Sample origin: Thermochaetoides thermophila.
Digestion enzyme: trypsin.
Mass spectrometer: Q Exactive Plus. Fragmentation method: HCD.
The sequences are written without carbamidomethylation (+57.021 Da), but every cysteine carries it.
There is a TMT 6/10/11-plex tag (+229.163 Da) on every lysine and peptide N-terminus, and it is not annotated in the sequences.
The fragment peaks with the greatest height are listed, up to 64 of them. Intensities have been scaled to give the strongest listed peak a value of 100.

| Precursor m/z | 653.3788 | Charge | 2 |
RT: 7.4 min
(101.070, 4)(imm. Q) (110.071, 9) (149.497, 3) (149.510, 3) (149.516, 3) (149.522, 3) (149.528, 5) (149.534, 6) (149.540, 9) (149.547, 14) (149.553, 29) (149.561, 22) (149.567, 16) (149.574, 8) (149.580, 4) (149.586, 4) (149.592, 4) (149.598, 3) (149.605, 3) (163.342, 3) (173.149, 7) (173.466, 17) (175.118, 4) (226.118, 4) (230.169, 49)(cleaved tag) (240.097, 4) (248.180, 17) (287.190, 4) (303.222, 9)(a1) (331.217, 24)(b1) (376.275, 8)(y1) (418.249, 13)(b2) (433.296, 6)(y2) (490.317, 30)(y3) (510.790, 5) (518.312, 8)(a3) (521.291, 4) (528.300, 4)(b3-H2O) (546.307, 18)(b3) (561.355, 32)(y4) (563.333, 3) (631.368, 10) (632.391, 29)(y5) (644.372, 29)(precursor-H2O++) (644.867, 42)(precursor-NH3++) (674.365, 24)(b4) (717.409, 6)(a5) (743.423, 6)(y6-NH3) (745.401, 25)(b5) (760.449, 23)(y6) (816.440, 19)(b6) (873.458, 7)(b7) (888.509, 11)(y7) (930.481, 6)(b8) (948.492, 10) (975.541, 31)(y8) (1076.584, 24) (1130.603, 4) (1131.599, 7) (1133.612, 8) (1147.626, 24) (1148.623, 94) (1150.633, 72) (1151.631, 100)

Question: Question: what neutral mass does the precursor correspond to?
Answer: 1304.743 Da, calculated as (m/z − 1.00728) × 2.

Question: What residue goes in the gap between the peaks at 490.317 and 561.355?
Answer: Gap: 71.038 | Match: alanine (A) | Residue mass: 71.037

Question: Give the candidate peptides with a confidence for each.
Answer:
1. TSQQAAGGK, very strong, 99%

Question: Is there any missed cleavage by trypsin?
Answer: No, none.